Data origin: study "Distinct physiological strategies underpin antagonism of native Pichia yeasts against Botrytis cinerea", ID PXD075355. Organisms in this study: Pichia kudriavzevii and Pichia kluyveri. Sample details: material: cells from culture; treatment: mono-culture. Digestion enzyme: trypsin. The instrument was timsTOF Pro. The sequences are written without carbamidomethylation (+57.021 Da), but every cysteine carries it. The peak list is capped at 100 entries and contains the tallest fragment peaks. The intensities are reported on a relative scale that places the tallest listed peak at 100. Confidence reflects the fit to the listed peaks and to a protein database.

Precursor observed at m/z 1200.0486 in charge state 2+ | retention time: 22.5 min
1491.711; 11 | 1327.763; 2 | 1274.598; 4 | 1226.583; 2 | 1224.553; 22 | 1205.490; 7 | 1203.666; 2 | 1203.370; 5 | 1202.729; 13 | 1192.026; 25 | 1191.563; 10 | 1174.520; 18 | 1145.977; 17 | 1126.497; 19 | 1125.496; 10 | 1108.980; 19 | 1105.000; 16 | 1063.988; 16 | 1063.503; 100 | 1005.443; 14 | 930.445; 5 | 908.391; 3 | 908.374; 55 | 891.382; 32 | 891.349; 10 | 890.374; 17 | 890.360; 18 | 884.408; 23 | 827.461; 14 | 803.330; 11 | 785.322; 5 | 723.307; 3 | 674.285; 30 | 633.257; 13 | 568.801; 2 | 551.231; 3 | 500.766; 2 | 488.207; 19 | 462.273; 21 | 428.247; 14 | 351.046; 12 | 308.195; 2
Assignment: WSPTDSYAPGIVECPSYLNDK
Probability correct: 70%
Ions assigned:
b6: 674.285
b8-H2O: 890.374
b8: 908.374
b9: 1005.443
y19++: 1063.503
y9: 1125.496
y10: 1224.553
b12: 1274.598
y13: 1491.711